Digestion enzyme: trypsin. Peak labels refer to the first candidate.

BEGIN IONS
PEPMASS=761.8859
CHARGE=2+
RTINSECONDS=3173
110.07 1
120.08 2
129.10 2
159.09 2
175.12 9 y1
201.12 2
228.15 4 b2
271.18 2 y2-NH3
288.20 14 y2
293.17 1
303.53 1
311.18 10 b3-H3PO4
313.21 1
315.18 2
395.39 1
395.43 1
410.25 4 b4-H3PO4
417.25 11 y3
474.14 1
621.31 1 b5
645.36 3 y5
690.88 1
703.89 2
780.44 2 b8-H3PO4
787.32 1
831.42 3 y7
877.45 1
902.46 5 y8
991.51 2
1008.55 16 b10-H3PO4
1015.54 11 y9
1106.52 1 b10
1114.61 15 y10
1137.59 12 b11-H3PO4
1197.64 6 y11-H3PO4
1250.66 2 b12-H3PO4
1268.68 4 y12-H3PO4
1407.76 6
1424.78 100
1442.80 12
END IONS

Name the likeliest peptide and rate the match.
RAT(ph)VLAGELDELR
ID confidence: 99%
Could also be: none

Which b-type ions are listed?
b2, b5 and b10.

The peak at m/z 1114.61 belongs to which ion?
Peak at m/z 1114.61, assigned y10: the last 10 residues (VLAGELDELR), charge 1+.